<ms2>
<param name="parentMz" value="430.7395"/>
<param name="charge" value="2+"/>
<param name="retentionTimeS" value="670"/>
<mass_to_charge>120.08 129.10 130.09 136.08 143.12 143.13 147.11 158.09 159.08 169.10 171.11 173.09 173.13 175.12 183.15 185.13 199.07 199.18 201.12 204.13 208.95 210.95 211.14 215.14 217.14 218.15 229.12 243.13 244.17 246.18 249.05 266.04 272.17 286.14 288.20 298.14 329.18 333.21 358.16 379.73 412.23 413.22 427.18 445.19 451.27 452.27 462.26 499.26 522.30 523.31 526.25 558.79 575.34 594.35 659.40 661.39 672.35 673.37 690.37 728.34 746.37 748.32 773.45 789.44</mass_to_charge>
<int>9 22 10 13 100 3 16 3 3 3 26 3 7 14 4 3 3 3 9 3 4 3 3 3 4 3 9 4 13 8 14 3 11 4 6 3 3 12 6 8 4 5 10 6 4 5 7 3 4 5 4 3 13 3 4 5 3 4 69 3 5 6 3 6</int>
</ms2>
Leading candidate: AVDLESVK (high, 99%)
Chemical formula: C37H65N9O14 | Calculated mass: 859.4651 Da | Error: -0.8 ppm | Intensity explained: 59% | Backbone bonds with an ion: 7 of 7 | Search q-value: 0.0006 | Neutral mass: 859.464 Da | Stretches of unproven order: none
Fragment ions: 129.10 (y1-H2O), 130.09 (y1-NH3), 143.12 (a2), 147.11 (y1), 171.11 (b2), 201.12 (DL-CO internal), 215.14 (LE-CO internal), 229.12 (DL internal), 243.13 (LE internal), 246.18 (y2), 286.14 (b3), 333.21 (y3), 358.16 (DLE internal), 445.19 (DLES internal), 462.26 (y4), 575.34 (y5), 672.35 (y6-H2O), 690.37 (y6), 789.44 (y7)

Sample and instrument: Digestion: trypsin. Dissociation method: HCD.